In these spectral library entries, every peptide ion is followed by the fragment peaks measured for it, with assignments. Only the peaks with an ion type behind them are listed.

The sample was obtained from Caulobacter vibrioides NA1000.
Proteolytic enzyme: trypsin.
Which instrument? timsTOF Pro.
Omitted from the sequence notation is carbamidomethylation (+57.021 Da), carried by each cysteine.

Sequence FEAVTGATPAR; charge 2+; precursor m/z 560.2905
348.152 23 b3
444.255 36 y4
447.227 34 b4
673.359 100 y7
772.429 50 y8
843.477 41 y9
972.514 30 y10
Match probability: 99%

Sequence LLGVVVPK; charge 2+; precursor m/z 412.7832
244.164 66 y2
256.165 34 int(GVV)
270.183 10 int(LGV)
343.239 7 y3
355.235 14 int(GVVV)
369.252 13 int(LGVV)
383.264 5 b4
598.393 100 y6
711.478 48 y7
Match probability: 99%